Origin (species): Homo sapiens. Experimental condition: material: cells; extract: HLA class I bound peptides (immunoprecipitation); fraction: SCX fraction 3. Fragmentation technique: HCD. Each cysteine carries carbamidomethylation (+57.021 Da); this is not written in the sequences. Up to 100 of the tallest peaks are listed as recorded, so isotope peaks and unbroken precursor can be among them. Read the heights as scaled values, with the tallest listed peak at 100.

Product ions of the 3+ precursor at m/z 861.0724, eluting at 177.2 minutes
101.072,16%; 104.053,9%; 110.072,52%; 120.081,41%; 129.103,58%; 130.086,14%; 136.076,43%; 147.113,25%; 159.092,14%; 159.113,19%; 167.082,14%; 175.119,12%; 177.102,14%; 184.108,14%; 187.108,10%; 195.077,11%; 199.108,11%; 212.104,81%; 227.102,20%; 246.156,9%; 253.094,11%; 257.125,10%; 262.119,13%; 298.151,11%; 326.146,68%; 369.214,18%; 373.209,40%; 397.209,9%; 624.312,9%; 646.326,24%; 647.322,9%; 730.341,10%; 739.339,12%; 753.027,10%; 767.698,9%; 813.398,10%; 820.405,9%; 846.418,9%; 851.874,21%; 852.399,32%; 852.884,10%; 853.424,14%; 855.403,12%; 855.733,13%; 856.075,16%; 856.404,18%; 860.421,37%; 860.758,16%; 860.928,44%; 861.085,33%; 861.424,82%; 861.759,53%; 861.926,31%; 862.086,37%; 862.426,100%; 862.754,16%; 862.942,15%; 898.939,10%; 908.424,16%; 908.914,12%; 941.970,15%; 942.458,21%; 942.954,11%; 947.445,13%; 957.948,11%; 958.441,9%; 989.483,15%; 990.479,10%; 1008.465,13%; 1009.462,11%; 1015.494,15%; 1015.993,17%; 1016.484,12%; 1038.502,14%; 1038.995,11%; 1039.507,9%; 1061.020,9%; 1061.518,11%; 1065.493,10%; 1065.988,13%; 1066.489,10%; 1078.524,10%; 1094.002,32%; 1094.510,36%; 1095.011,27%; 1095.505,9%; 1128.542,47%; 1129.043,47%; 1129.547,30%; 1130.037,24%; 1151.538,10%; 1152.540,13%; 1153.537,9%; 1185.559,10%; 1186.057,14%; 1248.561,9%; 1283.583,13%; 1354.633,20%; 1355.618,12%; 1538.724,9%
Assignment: PNNPEFSSGLAIAMYHLDNHPEK
Estimated probability: 99%
PTMs: none
Precursor mass error: -4.4 ppm
Bonds covered: 13 of 22
Taxon: Homo sapiens
Fragment annotation:
147.113,y1
373.209,y3
187.108,y3++
624.312,y5
739.339,y6
989.483,y8
1152.540,y9
1283.583,y10
1354.633,y11
1538.724,y13
941.970,y17++
1015.494,y18++
1128.542,y20++
1185.559,y21++
212.104,b2
326.146,b3
129.103,y1-H2O
130.086,y1-NH3
846.418,y15-NH3++
195.077,b2-NH3
184.108,a2
298.151,a3
855.403,prec-NH3+++
199.108,internal PE-CO
227.102,internal PE
104.053,imm(M)
110.072,imm(H)
120.081,imm(F)
136.076,imm(Y)
855.733,prec-NH3+++ M+1
856.075,prec-NH3+++ M+2
856.404,prec-NH3+++ M+3
990.479,y8 M+1
1015.993,y18++ M+1
1129.043,y20++ M+1
1129.547,y20++ M+2
1153.537,y9 M+1
1186.057,y21++ M+1